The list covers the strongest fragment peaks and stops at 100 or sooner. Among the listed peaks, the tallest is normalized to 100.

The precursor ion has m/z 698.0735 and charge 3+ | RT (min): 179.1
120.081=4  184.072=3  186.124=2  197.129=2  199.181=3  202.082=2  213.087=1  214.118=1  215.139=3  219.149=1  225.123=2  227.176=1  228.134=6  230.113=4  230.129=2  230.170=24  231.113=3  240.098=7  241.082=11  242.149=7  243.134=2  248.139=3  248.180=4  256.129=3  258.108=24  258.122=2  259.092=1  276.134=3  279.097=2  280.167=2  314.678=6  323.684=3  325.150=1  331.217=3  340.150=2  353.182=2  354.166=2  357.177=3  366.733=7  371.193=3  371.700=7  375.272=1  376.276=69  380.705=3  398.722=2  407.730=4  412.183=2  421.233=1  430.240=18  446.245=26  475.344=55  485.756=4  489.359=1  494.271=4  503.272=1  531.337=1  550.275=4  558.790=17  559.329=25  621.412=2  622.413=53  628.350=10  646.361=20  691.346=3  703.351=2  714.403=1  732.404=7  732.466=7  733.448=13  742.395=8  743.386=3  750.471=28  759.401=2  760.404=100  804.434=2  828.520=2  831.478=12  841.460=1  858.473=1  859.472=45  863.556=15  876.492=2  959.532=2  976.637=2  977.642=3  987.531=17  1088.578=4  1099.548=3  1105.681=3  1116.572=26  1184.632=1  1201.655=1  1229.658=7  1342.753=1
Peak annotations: {"y1": 376.276, "y2": 475.344, "y3": 622.413, "y4": 750.471, "y5": 863.556, "y6": 976.637, "y7": 1105.681, "b1": 331.217, "b2": 446.245, "b3": 559.329, "b4": 646.361, "b5": 760.404, "b6": 859.472, "b7": 987.531, "b8": 1116.572, "b9": 1229.658, "b10": 1342.753, "y4-NH3": 733.448, "b4-H2O": 628.350, "b5-H2O": 742.395, "b6-H2O": 841.460, "b8-NH3": 1099.548, "a3": 531.337, "a5": 732.404, "a6": 831.478, "a7": 959.532, "a8": 1088.578, "a9": 1201.655, "int. SN-H2O": 184.072, "int. NV-CO": 186.124, "int. LL-CO": 199.181, "int. SN": 202.082, "int. NV": 214.118, "int. EL-CO": 215.139, "int. EL-H2O": 225.123, "int. LL": 227.176, "int. VQ": 228.134, "int. QE-CO": 230.113, "int. QE-H2O": 240.098, "int. LQ": 242.149, "int. EL": 243.134, "int. QF-CO": 248.139, "int. QE": 258.108, "int. QF": 276.134, "int. QEL-H2O": 353.182, "int. VQE": 357.177, "int. QEL": 371.193, "imm F": 120.081, "tag ion": 230.170, "y6 13C": 977.642}
Candidate: (+229.16)-TDLSNVQELLQFVK(+229.16) [very strong]
Modified residues: a TMT 6/10/11-plex tag on the N-terminus and a TMT 6/10/11-plex tag on K14
Chemical formula: C89[13C]8H160N20[15N]2O28
Precursor mass error: +0.2 ppm
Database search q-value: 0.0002
Organism: Homo sapiens
Neutral mass: 2091.199 Da
Stretches of unproven order: none

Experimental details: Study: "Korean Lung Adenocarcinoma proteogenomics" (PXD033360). The biological material was derived from Homo sapiens. Proteins were proteolysed with trypsin. Acquisition details: instrument Q Exactive, fragmentation HCD.